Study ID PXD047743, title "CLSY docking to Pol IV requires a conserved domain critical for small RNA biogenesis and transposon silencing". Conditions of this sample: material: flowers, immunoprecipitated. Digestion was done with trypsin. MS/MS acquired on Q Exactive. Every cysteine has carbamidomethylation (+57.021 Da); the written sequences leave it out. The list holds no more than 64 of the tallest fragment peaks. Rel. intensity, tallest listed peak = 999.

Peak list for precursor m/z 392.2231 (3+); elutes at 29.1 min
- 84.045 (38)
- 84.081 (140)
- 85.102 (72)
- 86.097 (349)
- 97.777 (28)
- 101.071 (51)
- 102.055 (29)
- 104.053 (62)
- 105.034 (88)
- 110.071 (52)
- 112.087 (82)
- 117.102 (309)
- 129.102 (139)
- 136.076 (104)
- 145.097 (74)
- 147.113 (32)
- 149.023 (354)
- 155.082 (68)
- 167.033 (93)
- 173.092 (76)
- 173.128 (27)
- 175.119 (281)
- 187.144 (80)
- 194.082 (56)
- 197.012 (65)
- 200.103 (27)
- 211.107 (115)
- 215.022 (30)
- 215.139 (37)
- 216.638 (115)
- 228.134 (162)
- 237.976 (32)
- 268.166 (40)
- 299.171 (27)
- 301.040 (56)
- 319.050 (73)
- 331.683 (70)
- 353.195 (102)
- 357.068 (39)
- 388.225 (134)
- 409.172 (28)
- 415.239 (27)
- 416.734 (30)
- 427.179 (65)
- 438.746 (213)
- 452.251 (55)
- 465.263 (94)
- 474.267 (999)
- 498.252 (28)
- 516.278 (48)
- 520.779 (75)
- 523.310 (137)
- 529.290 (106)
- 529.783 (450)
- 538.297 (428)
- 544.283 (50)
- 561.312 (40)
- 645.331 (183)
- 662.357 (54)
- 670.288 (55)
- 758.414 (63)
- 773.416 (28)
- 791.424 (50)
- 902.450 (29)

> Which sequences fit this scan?
VQATLTETRR
Confidence in the match: 99%

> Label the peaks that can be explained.
E-H2O immonium 84.045, L/I immonium 86.097, Q immonium 101.071, E immonium 102.055, R-NH3 immonium 112.087, int(AT-CO) 145.097, int(AT-H2O) 155.082, int(AT) 173.092, y1 175.119, int(TL-CO) 187.144, int(QA) 200.103, b2-NH3 211.107, int(TL) 215.139, y3 2+ 216.638, b2 228.134, b3 299.171, y5 2+ 331.683, y6 2+ 388.225, y3-NH3 415.239, y7 2+ 438.746, y8-H2O 2+ 465.263, y8 2+ 474.267, y9-H2O 2+ 529.290, y9-NH3 2+ 529.783, y9 2+ 538.297, y4-NH3 544.283, y4 561.312, y5-NH3 645.331, y5 662.357, y6-NH3 758.414